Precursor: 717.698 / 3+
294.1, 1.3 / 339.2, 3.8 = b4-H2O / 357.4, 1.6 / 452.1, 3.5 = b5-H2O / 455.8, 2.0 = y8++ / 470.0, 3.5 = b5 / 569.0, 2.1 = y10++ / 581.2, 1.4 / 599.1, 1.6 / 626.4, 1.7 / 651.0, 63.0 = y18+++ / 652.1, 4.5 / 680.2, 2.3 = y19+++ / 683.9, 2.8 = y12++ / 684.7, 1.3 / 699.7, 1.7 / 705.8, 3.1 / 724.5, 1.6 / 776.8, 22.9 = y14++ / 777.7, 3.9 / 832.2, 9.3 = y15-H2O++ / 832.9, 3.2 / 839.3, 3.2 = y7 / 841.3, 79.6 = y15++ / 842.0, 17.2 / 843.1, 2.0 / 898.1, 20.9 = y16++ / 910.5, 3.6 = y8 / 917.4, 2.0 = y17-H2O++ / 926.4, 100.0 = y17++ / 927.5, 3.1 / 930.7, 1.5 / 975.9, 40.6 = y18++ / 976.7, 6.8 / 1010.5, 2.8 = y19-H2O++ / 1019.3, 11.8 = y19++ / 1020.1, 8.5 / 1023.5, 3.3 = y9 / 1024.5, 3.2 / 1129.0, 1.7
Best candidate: ISVGIEDADDLIADLDHALR
Match confidence: secure
Modified residues: none
Elemental formula: C92H151N25O34
Intensity explained: 84%

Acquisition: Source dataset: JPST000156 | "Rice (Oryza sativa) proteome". Sample origin: Oryza sativa. The digest was prepared with trypsin. The instrument in this experiment was LTQ Orbitrap. Low-resolution MS/MS; allow 0.5 m/z on fragment masses.